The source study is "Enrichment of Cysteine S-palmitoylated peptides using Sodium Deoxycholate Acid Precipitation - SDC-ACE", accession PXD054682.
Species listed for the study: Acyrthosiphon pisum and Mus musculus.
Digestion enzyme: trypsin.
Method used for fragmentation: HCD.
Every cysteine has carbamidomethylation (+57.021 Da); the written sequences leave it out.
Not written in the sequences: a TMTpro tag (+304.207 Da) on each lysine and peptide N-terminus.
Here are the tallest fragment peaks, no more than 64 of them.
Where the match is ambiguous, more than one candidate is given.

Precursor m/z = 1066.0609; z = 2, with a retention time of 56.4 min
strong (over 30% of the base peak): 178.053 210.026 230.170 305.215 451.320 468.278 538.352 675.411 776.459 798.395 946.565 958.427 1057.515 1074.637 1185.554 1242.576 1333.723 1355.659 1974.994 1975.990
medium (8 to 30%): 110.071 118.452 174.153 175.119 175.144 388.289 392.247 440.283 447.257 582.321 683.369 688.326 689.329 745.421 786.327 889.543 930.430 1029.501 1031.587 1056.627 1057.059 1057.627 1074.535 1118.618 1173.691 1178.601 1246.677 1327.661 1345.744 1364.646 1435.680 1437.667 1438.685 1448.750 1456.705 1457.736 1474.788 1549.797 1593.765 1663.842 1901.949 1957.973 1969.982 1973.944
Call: YNTDCVQGLTHSK, 0.99
Chemical formula: C79[13C]14H149N21[15N]4O29S | Theoretical neutral mass: 2130.1025 Da | Error: +2.2 ppm | Bond coverage: 11 of 12 | Measured neutral mass: 2130.107 Da | Order taken from the database: V6-Q7
Marked peaks: y1 at 451.320 | y2 at 538.352 | y3 at 675.411 | y4 at 776.459 | y5 at 889.543 | y6 at 946.565 | y8 at 1173.691 | y9 at 1333.723 | y10 at 1448.750 | y11 at 1549.797 | y12 at 1663.842 | b1 at 468.278 | b2 at 582.321 | b3 at 683.369 | b4 at 798.395 | b5 at 958.427 | b7 at 1185.554 | b8 at 1242.576 | b9 at 1355.659 | b10 at 1456.705 | b11 at 1593.765 | b10-H2O at 1438.685 | a1 at 440.283 | a5 at 930.430 | a9 at 1327.661 | precursor-H2O(2+) at 1057.059 | immonium H at 110.071 | intact tag at 305.215